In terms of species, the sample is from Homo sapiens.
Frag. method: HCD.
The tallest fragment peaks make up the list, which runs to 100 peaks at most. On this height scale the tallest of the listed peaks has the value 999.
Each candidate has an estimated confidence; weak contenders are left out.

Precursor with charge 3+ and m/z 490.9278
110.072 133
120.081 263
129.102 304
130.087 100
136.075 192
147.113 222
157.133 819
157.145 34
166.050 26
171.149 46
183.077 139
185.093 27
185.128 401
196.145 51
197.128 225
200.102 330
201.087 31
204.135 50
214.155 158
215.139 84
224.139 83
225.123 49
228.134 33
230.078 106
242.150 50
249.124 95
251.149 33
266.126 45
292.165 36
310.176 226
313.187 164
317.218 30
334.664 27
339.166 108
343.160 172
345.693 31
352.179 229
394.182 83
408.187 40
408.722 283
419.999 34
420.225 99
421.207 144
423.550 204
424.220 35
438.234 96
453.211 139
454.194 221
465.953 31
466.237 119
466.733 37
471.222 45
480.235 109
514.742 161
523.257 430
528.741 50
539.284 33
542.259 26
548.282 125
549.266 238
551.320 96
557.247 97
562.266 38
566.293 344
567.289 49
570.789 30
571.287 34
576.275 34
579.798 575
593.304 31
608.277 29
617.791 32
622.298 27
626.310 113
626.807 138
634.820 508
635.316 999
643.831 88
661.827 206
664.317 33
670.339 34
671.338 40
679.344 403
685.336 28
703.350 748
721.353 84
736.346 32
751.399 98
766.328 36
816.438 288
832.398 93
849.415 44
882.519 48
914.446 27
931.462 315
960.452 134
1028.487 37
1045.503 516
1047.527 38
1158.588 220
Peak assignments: y1 +K = 147.113, y2 +Y = 310.176, y3 +Q = 438.234, y4 +Q = 566.293, y5 +H = 703.350, y5 2+ = 352.179, y6 +I = 816.438, y6 2+ = 408.722, y7 +D = 931.462, y7 2+ = 466.237, y8 +N = 1045.503, y8 2+ = 523.257, y9 +L = 1158.588, y9 2+ = 579.798, y10 2+ +Q = 643.831, y11 2+ +A = 679.344, b2 +LA = 185.128, b3 +Q = 313.187, y1-H2O = 129.102, y1-NH3 = 130.087, y2-H2O = 292.165, y3-H2O = 420.225, y3-NH3 = 421.207, y4-H2O = 548.282, y4-NH3 = 549.266, y8-NH3 = 1028.487, y8-NH3 2+ = 514.742, y9-H2O 2+ = 570.789, y9-NH3 2+ = 571.287, y10-H2O 2+ = 634.820, y10-NH3 2+ = 635.316, y11-H2O 2+ = 670.339, b7-NH3 = 751.399, a2 = 157.133, int AQ = 200.102, int QL-CO = 214.155, int LN = 228.134, int ND = 230.078, int QL = 242.150, int IH = 251.149, int HQ = 266.126, int LND = 343.160, int HQQ = 394.182, int QLND = 471.222, int HQQY = 557.247, Imm-H = 110.072, Imm-Y = 136.075
First choice: LAQLNDIHQQYK
Estimated probability: 99%
PTMs: none
Formula: C65H103N19O20
Precursor error: -0.8 ppm
Intensity explained: 74%
Taxon: Homo sapiens